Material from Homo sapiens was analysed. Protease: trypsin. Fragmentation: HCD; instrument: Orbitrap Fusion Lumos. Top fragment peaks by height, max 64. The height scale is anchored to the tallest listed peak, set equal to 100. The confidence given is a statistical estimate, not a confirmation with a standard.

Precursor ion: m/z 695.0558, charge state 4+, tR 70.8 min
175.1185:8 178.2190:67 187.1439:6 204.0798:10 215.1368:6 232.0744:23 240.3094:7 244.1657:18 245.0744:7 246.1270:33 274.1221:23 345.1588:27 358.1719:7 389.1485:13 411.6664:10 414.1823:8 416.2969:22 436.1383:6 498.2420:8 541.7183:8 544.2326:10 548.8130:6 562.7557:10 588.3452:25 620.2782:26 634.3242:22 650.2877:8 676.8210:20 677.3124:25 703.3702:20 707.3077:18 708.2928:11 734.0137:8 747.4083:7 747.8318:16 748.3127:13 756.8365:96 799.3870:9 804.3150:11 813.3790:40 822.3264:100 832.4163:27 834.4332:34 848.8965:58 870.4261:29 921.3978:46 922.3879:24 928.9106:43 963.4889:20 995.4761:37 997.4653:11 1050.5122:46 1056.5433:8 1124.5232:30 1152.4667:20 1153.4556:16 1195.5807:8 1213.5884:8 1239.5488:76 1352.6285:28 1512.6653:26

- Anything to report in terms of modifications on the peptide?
  Yes, it has a diglycine remnant of ubiquitin on K1, carbamidomethylation on C8 and carbamidomethylation on C11.

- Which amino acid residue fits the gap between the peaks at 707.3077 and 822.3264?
  Gap of 115.0187 observed, consistent with residue mass 115.0269 for aspartate (D).

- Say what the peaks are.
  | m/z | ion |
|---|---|
| 175.1185 | y1 +R |
| 416.2969 | y3 +KL |
| 588.3452 | y5 +GD |
| 703.3702 | y6 +D |
| 832.4163 | y7 +E |
| 995.4761 | y8 +Y |
| 498.2420 | y8++ |
| 1124.5232 | y9 +E |
| 1239.5488 | y10 +D |
| 620.2782 | y10++ |
| 1352.6285 | y11 +L |
| 676.8210 | y11++ |
| 1512.6653 | y12 +C(cam) |
| 756.8365 | y12++ |
| 813.3790 | y13++ +I |
| 848.8965 | y14++ +A |
| 928.9106 | y15++ +C(cam) |
| 544.2326 | b4 |
| 707.3077 | b5 +Y |
| 822.3264 | b6 +D |
| 411.6664 | b6++ |
| 921.3978 | b7 +V |
| 1152.4667 | b9 +C(cam)A |
| 747.8318 | y12-H2O++ |
| 748.3127 | y12-NH3++ |
| 804.3150 | b6-H2O |
| 204.0798 | int C(cam)A-CO |
| 232.0744 | int C(cam)A |
| 245.0744 | int DE |
| 246.1270 | int IC(cam)-CO |
| 274.1221 | int IC(cam) |
| 345.1588 | int C(cam)AI |
| 389.1485 | int C(cam)LD |

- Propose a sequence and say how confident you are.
  1) K(gg)GDEYDVC(cam)AIC(cam)LDEYEDGDKLR, 0.99

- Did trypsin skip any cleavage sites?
  The missed-cleavage count is 1, with no cut after K20.